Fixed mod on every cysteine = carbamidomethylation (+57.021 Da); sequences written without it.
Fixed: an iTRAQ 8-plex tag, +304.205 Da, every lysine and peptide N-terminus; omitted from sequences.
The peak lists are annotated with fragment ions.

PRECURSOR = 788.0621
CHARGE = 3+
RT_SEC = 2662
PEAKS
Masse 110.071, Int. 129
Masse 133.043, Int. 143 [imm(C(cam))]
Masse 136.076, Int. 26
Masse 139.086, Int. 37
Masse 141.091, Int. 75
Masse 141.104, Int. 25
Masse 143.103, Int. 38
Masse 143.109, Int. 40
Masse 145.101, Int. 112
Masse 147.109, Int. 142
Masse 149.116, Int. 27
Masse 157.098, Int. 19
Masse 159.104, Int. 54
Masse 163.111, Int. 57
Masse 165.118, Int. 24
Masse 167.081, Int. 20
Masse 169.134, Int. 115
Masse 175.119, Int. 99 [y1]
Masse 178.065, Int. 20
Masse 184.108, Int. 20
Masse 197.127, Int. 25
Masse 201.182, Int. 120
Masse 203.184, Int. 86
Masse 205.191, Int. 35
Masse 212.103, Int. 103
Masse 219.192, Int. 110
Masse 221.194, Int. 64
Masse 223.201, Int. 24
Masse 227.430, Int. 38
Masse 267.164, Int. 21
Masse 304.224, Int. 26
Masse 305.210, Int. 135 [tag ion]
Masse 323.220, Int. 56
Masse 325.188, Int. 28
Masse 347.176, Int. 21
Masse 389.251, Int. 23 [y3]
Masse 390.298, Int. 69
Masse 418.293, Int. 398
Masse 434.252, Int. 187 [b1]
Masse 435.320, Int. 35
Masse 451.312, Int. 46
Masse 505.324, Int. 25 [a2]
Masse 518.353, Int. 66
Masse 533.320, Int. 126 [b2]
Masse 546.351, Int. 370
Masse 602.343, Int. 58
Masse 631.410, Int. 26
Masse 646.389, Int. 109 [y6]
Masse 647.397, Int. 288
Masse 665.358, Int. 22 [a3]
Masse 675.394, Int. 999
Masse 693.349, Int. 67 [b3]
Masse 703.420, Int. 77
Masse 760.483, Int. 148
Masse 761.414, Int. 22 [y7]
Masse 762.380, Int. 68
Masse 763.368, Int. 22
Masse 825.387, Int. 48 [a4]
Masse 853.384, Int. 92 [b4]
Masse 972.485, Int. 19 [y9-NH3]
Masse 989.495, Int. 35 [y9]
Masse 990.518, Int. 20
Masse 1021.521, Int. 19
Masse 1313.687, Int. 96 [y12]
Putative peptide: EVCCPVPNLNNDGSITLR (secure)
Modifications: only the fixed ones; Molecular formula: C91[13C]7H164N29[15N]O33S2; Precursor error: -3.3 ppm; Intensity explained: 22%; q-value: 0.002

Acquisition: The sample under study is from Capra hircus. Recorded for this sample: strain: Anhui white goat; material: ovary; itraq mix: prepubertal and pubertal ovaries. The sample was digested using trypsin. The experiment used Q Exactive HF as its mass spectrometer.